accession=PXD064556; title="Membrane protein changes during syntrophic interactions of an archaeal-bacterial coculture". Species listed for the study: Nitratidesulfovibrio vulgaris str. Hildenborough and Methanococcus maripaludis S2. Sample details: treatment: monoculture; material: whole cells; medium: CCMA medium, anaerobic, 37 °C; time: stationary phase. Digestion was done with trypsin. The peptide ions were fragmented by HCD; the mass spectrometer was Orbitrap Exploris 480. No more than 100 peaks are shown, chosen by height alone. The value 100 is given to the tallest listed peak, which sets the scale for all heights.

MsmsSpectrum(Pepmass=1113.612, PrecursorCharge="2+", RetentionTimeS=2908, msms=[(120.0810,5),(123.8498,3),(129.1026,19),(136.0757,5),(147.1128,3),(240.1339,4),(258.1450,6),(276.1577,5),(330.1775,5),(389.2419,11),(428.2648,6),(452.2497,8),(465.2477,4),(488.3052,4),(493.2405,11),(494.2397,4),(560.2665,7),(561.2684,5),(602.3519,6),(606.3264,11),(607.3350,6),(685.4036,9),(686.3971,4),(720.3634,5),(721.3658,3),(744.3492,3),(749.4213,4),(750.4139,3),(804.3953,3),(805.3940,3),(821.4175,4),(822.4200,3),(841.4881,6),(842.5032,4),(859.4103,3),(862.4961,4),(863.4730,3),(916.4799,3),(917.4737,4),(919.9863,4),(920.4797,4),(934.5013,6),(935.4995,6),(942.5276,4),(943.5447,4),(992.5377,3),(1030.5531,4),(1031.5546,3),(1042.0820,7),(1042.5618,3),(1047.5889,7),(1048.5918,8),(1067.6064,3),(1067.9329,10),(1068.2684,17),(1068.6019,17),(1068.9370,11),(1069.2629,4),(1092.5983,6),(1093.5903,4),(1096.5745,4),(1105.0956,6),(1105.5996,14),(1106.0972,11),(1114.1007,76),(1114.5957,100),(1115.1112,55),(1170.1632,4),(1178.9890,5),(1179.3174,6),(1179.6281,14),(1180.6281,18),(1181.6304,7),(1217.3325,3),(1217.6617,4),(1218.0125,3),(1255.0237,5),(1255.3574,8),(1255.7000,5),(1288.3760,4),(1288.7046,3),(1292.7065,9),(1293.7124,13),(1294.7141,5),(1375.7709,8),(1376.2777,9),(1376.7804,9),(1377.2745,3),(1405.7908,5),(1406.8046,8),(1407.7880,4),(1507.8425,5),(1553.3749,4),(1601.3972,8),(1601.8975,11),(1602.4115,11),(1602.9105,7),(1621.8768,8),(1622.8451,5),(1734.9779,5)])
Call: SGKGYLNTLISTELFNVLEK [0.99]
PTMs: none | Calculated mass: 2225.1943 Da | Share of listed intensity explained: 35% | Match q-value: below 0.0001 | From protein: Phosphoribosylaminoimidazole-succinocarboxamide synthase (purC, Q6LZT3) | Species: Methanococcus maripaludis | Observed mass: 2225.209 Da | Residues the ladder does not order: S1-G4, T12-E13
Explained peaks:
120.0810 Imm-F
129.1026 y1-H2O+
136.0757 Imm-Y
147.1128 y1+
258.1450 y2-H2O+
276.1577 y2+
330.1775 b4+
389.2419 y3+
465.2477 a5+
488.3052 y4+
493.2405 b5+
494.2397 b5+ 13C
602.3519 y5+
606.3264 b6+
607.3350 b6+ 13C
720.3634 b7+
721.3658 b7+ 13C
749.4213 y6+
804.3953 b8-NH3+
805.3940 b8-NH3+ 13C
821.4175 b8+
822.4200 b8+ 13C
862.4961 y7+
916.4799 b9-H2O+
917.4737 b9-NH3+
934.5013 b9+
935.4995 b9+ 13C
1030.5531 b10-NH3+
1031.5546 b10-NH3+ 13C
1047.5889 b10+
1048.5918 b10+ 13C
1092.5983 y9+
1105.0956 precursor-NH3++
1105.5996 precursor-NH3++ 13C
1106.0972 precursor-NH3++ 13C2
1179.6281 y10+
1180.6281 y10+ 13C
1181.6304 y10+ 13C2
1217.6617 b12-H2O+
1292.7065 y11+
1293.7124 y11+ 13C
1294.7141 y11+ 13C2
1405.7908 y12+
1406.8046 y12+ 13C